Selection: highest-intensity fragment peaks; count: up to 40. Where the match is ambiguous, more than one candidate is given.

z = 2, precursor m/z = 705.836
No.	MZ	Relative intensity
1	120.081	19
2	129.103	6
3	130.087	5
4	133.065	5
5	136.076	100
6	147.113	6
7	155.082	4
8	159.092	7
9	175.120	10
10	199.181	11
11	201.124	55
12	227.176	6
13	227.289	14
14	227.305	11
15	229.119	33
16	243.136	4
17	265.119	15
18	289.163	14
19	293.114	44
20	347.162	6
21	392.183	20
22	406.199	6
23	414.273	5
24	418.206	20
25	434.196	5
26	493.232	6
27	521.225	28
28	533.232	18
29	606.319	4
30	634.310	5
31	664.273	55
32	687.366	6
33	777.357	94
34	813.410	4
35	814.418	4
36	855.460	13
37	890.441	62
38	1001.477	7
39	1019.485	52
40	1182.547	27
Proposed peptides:
1) DLYEILMDENR - 0.90
Monoisotopic mass: 1409.6497 Da
Bond coverage: 9 of 10
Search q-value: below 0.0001
Observed mass: 1409.657 Da
Peak identities:
y1: 175.120
y2: 289.163
y3: 418.206
y4: 533.232
y5: 664.273
y6: 777.357
y7: 890.441
y8: 1019.485
y9: 1182.547
b2: 229.119
b3: 392.183
b4: 521.225
b5: 634.310
y8-18: 1001.477
a2: 201.124
a4: 493.232
a5: 606.319
int(IL-28): 199.181
int(IL): 227.176
int(EI): 243.136
int(YE-28): 265.119
int(YE): 293.114
int(LYE): 406.199
immonium Y: 136.076

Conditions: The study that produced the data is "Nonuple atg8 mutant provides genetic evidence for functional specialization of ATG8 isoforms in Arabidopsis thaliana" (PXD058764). The sample material stems from Arabidopsis thaliana. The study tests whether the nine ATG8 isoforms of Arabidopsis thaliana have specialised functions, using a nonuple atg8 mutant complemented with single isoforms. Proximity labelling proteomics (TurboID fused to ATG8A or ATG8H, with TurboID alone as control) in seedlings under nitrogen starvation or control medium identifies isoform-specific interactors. Experimental condition: strain: Col-0; material: seedlings, 7-day-old; extract: streptavidin pull-down of biotinylated proteins, on-bead trypsin digest. The proteins had been digested by trypsin. Mass spectrometer Orbitrap Exploris 480, fragmentation HCD.